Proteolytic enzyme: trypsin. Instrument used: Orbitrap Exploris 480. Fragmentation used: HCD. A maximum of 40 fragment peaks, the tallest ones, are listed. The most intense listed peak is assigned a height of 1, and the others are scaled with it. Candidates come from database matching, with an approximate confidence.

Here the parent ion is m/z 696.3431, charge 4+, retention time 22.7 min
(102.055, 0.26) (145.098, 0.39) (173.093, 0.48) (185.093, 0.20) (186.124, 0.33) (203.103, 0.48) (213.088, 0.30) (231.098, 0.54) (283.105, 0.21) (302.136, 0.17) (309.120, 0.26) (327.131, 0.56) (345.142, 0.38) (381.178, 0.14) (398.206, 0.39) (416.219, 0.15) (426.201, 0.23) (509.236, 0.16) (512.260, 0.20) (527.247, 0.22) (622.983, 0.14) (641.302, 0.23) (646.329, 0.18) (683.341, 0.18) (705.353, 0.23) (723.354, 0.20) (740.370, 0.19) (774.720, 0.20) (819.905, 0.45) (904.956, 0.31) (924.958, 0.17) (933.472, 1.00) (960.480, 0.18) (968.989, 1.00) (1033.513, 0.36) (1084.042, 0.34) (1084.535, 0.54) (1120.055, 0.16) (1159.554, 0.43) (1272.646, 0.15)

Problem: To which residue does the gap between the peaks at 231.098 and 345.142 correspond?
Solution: Measured gap 114.044 versus residue mass 114.043: a match to asparagine (N).

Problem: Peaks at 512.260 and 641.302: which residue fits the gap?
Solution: The gap amounts to 129.042; the matching residue is glutamate (E) at residue mass 129.043.

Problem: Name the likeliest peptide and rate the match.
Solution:
1. ETNVTATEAGGITQHIGAYQVEHNNK 0.99

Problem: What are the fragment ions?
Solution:
512.260	y4
641.302	y5
740.370	y6
1159.554	y10
1272.646	y11
705.353	y12²⁺
819.905	y14²⁺
904.956	y16²⁺
933.472	y17²⁺
968.989	y18²⁺
646.329	y18³⁺
1033.513	y19²⁺
1084.042	y20²⁺
231.098	b2
345.142	b3
924.958	y17-NH3²⁺
960.480	y18-NH3²⁺
213.088	b2-H2O
327.131	b3-H2O
426.201	b4-H2O
527.247	b5-H2O
102.055	a1
203.103	a2
145.098	int(TA-CO)
173.093	int(TA)
302.136	int(ATE)
416.219	int(TNVT)
1084.535	y20²⁺ iso1

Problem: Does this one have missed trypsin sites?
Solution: No, none.

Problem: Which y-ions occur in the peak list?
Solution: y4, y5, y6, y10, y11, y12, y14, y16, y17, y18, y19 and y20.